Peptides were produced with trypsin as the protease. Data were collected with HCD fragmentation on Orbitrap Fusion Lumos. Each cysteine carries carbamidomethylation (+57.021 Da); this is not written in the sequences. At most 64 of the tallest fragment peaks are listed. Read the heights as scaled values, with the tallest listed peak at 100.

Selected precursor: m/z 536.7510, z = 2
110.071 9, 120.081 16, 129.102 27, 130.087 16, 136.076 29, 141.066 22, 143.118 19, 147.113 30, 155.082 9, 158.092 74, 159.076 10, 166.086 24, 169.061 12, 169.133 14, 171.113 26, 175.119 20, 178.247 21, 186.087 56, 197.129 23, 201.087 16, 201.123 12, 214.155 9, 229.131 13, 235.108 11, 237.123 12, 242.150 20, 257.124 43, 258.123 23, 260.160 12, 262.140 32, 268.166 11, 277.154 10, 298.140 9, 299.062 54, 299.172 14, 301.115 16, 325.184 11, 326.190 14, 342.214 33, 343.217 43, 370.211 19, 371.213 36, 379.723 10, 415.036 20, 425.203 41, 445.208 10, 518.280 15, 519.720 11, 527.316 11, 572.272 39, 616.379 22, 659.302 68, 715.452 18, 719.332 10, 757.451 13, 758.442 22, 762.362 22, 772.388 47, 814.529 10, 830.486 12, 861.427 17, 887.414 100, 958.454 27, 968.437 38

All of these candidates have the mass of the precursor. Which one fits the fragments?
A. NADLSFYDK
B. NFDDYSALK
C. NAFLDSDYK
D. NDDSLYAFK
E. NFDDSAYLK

A, which is NADLSFYDK. Tally of matched b and y ions: 10 for A, 2 for B, 5 for C, 2 for D and 2 for E.

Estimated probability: 0.99
Ions assigned:
147.11: y1
262.14: y2
425.20: y3
572.27: y4
659.30: y5
772.39: y6
887.41: y7
958.45: y8
186.09: b2
301.12: b3
129.10: y1-H2O
130.09: y1-NH3
169.06: b2-NH3
158.09: a2
120.08: imm F
136.08: imm Y